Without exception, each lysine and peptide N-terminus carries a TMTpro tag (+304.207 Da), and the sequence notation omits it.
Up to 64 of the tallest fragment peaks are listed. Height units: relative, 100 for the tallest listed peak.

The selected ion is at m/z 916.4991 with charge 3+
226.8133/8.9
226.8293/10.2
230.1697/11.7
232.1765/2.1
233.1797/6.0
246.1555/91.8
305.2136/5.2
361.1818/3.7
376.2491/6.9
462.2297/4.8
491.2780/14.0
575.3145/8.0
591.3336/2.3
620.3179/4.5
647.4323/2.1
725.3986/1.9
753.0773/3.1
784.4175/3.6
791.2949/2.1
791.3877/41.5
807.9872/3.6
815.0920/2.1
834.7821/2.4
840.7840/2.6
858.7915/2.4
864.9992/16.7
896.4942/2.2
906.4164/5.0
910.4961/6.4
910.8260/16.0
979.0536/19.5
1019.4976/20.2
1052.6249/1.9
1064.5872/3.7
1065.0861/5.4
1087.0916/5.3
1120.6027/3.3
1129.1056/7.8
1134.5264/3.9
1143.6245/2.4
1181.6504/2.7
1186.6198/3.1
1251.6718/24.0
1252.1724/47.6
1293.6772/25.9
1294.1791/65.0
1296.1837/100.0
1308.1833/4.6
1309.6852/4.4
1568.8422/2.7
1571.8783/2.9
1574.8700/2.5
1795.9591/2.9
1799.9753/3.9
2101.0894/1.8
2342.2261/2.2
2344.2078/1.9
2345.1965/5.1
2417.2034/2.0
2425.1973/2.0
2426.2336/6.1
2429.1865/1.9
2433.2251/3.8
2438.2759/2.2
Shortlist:
#1 ADEKEKDIDSEITDAR: 99%
PTMs: only the fixed ones
Calculated mass: 2746.4807 Da
Precursor error: -1.9 ppm
Intensity explained: 55%
Backbone bonds with an ion: 13 of 15
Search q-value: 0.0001
Source protein: Uncharacterized protein (Bd3000, Q6MIZ4)
Neutral mass: 2746.475 Da
Fragment matches: {"246.1555": "y2", "1252.1724": "b14++ isotope", "791.3877": "y7", "1251.6718": "b14++", "1019.4976": "y9", "979.0536": "b9++", "864.9992": "b7++", "910.8260": "precursor-NH3+++", "491.2780": "b2", "575.3145": "y5", "1129.1056": "y14++", "376.2491": "b1", "910.4961": "precursor-H2O+++", "1065.0861": "y13++ isotope", "1087.0916": "b11++", "305.2136": "intact tag", "906.4164": "y8", "462.2297": "y4", "620.3179": "b3", "1134.5264": "y10", "1064.5872": "y13++", "361.1818": "y3", "1120.6027": "y14-NH3++", "1186.6198": "y15++", "753.0773": "y14+++", "1143.6245": "b12++", "591.3336": "b5++", "1052.6249": "b4"}

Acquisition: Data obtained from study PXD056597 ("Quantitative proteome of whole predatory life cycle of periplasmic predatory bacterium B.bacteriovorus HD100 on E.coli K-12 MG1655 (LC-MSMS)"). organism=Bdellovibrio bacteriovorus HD100. Sample conditions: strain: HD100 and K-12 MG1655; material: cell pellet; genotype: wild type; medium: Ca/HEPES buffer. The proteins had been digested by trypsin. Analysis was carried out on Orbitrap Fusion Lumos.